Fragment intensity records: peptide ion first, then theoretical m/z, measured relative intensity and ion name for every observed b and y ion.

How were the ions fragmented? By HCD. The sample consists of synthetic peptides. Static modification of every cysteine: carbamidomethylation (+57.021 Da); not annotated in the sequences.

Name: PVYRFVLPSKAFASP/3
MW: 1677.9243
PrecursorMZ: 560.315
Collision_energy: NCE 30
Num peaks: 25
116.071 100 y1
197.128 11 b2
203.103 29 y2
258.650 2 b4++
332.184 12 b5++
381.719 41 b6++
402.716 15 y8++
438.261 23 b7++
486.787 4 b8++
516.293 7 b4
530.303 3 b9++
620.340 4 y6
629.869 5 b11++
663.361 8 b5
703.403 5 b12++
707.372 6 y7
738.922 3 b13++
741.909 10 y13++
762.430 52 b6
782.438 10 b14++
791.443 9 y14++
804.425 33 y8
875.514 72 b7
917.509 3 y9
1059.599 8 b9

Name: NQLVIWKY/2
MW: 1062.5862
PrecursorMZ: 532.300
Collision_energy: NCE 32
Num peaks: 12
182.081 16 y1
243.109 100 b2
310.176 73 y2
356.193 54 b3
455.261 24 b4
496.255 53 y3
568.345 7 b5
609.340 35 y4
708.408 40 y5
754.425 2 b6
821.492 35 y6
949.551 2 y7

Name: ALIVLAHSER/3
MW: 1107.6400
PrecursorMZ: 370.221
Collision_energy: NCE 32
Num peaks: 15
175.119 21 y1
185.128 29 b2
264.630 48 y4++
298.213 2 b3
300.148 33 y5++
304.162 4 y2
356.690 35 y6++
391.194 34 y3
397.281 2 b4
406.225 24 y7++
462.767 4 y8++
528.253 48 y4
599.290 95 y5
712.374 100 y6
811.442 22 y7

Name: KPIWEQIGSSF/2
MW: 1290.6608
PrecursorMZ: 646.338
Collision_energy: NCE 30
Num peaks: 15
166.086 82 y1
226.155 7 b2
253.118 100 y2
339.239 24 b3
340.150 11 y3
391.713 13 b6++
397.172 8 y4
476.766 6 b8++
525.318 16 b4
654.361 15 b5
782.420 42 b6
895.504 55 b7
952.525 44 b8
1039.557 46 b9
1126.589 25 b10

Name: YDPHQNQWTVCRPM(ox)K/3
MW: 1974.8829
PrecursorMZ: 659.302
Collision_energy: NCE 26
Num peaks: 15
279.098 30 b2
391.201 10 y3
403.704 10 y6++
442.188 5 b7++
454.228 10 y7++
668.318 15 y10++
707.333 30 y5
732.348 50 y11++
800.877 25 y12++
806.401 35 y6
849.404 100 y13++
883.369 15 b7
906.917 10 y14++
907.449 40 y7
1093.528 10 y8

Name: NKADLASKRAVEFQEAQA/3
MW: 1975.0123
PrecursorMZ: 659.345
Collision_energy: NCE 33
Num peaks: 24
218.114 45 y2
243.145 36 b2
289.151 11 y3
307.169 4 b6++
314.182 29 b3
418.193 2 y4
429.209 30 b4
492.783 5 b9++
528.301 6 b10++
542.293 23 b5
577.836 15 b11++
613.330 18 b6
642.357 38 b12++
700.362 4 b7
715.891 50 b13++
779.920 70 b14++
844.442 100 b15++
867.444 4 y16++
879.960 73 b16++
943.990 6 b17++
1055.596 4 b10
1154.664 5 b11
1283.707 5 b12
1430.775 4 b13

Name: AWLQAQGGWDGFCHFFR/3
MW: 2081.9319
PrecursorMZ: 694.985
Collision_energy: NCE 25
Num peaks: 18
175.119 3 y1
258.124 74 b2
371.208 15 b3
469.256 3 y3
485.721 6 y7++
499.266 8 b4
543.235 3 y8++
570.303 8 b5
606.315 3 y4
664.785 9 y10++
693.296 45 y11++
757.325 21 y12++
792.844 100 y13++
856.873 59 y14++
913.414 97 y6
970.435 11 y7
1085.462 8 y8
1385.584 6 y11

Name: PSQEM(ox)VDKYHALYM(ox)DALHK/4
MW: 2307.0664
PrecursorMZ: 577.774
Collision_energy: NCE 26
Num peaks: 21
147.113 25 y1
185.092 12 b2
284.172 12 y2
411.185 12 b10+++
434.864 25 b11+++
447.213 38 y7++
468.293 12 y4
472.559 38 b12+++
526.913 25 b13+++
539.273 12 y9++
575.925 25 b14+++
583.320 25 y5
614.268 25 b15+++
616.274 25 b10++
651.793 50 b11++
708.335 38 b12++
708.668 12 y17+++
730.355 25 y6
737.678 100 y18+++
789.867 12 b13++
893.419 50 y7

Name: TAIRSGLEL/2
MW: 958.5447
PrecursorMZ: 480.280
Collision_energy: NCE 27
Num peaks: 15
132.102 61 y1
173.092 27 b2
261.145 5 y2
293.669 2 b6++
350.211 3 b7++
374.229 2 y3
414.732 9 b8++
442.277 8 b4
529.309 2 b5
586.331 14 b6
674.383 16 y6
699.415 82 b7
787.467 55 y7
828.457 100 b8
858.504 8 y8

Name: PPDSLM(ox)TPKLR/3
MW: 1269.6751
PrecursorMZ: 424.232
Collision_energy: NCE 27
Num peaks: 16
175.119 5 y1
257.179 10 y4++
288.203 3 y2
381.221 3 y6++
416.298 3 y3
437.763 2 y7++
481.279 18 y8++
510.256 8 b5
513.351 26 y4
538.792 20 y9++
587.318 100 y10++
614.398 11 y5
657.291 3 b6
761.434 7 y6
961.550 5 y8
1076.577 3 y9

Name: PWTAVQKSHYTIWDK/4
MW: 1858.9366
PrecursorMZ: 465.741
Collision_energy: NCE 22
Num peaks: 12
147.113 50 y1
413.211 50 y6++
433.888 50 b11+++
448.219 50 y3
456.224 50 b4
518.272 100 b9++
526.275 75 y13+++
561.303 75 y4
571.951 75 b14+++
588.302 100 y14+++
589.304 75 y9++
662.351 75 y5